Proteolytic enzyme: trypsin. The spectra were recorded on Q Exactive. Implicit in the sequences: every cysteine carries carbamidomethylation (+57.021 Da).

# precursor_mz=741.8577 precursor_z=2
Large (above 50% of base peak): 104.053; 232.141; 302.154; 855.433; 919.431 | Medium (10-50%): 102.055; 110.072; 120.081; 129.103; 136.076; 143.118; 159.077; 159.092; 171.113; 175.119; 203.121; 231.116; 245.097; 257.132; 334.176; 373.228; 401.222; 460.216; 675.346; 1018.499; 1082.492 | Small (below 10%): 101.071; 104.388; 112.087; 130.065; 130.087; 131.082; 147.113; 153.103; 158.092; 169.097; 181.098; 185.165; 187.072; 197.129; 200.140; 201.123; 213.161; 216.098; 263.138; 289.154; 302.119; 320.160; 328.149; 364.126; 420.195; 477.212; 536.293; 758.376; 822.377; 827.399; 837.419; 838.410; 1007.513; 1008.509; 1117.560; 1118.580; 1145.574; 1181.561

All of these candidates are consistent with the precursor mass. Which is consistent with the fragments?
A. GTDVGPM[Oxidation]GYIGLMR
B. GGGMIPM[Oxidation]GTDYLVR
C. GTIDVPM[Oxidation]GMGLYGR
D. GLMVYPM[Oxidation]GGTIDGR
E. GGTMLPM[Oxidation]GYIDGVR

Which one? D, GLMVYPM[Oxidation]GGTIDGR.

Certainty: 0.99
Matched peaks: 104.053 (M immonium), 112.087 (R-NH3 immonium), 131.082 (int GT-CO), 136.076 (Y immonium), 143.118 (a2), 153.103 (b2-H2O), 158.092 (y1-NH3), 159.077 (int GT), 171.113 (b2), 175.119 (y1), 203.121 (int MV-CO), 216.098 (int GGT), 231.116 (int MV), 232.141 (y2), 245.097 (int PM[Oxidation]), 263.138 (int VY), 302.119 (int PM[Oxidation]G), 302.154 (b3), 373.228 (a4), 401.222 (b4), 460.216 (y9²⁺), 675.346 (y7), 758.376 (y8-CH4SO), 822.377 (y8), 855.433 (y9-CH4SO), 919.431 (y9), 1018.499 (y10-CH4SO), 1082.492 (y10), 1117.560 (y11-CH4SO), 1181.561 (y11)